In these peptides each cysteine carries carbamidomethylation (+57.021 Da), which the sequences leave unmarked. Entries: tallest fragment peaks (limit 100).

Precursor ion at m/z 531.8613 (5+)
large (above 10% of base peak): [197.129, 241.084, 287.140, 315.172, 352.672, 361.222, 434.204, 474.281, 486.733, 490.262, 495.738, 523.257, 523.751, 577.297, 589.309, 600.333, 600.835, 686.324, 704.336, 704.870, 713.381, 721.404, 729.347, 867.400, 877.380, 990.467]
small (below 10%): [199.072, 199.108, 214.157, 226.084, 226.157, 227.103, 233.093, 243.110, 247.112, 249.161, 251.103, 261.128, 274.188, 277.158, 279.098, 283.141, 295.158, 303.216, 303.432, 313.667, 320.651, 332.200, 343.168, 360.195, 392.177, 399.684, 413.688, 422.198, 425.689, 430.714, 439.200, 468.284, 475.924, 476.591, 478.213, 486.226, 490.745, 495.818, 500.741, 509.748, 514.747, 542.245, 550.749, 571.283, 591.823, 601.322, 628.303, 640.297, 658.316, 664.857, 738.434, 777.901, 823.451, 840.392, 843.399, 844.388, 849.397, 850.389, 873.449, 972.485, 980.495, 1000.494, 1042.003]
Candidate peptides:
1. TPKDESANQEEPEARVPAQSESVR as its M+1 isotope (near certain)
Mods: none | Elemental formula: C108H176N34O44 | Theoretical neutral mass: 2653.2580 Da | Backbone bonds with an ion: 15 of 23 | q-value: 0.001 | Taxon: Homo sapiens | Residues whose order the peaks leave open: T1-P2, K3-E5, A14-V16, P17-Q19, V23-R24
Explained peaks:
| m/z | ion |
|---|---|
| 199.108 | b2 |
| 274.188 | y2 |
| 320.651 | b6-18^2+ |
| 361.222 | y3 |
| 413.688 | b8-17^2+ |
| 422.198 | b8^2+ |
| 475.924 | y13^3+ |
| 486.226 | b9^2+ |
| 490.262 | y4 |
| 542.245 | b10-17^2+ |
| 550.749 | b10^2+ |
| 571.283 | b5 |
| 577.297 | y5 |
| 591.823 | y11-17^2+ |
| 600.333 | y11^2+ |
| 600.835 | y11^2+ isotope |
| 640.297 | b6-18 |
| 658.316 | b6 |
| 664.857 | y12^2+ |
| 704.870 | y13-17^2+ |
| 713.381 | y13^2+ |
| 729.347 | b7 |
| 777.901 | y14^2+ |
| 843.399 | b8 |
| 873.449 | y8 |
| 990.467 | y18-17^2+ |

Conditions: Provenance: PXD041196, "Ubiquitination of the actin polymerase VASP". Sample origin: Homo sapiens. Myc-VASP immunoprecipitated from HEK293 cells, SDS-PAGE band excised, reduced, alkylated, in-gel digested with ArgC or trypsin, C18 desalted; Easy nLC 1200 with PepMap C18, 45 min gradient, Q Exactive HF DDA top15 HCD. Recorded for this sample: strain: HEK293; material: immunoprecipitated Myc-VASP gel band; genotype: overexpression of Myc-tagged human VASP; treatment: MG-132; dose: 10 µM; time: 1 h; extract: Myc immunoprecipitation. Protease used: trypsin. Spectra were acquired by HCD fragmentation; the instrument was Q Exactive HF.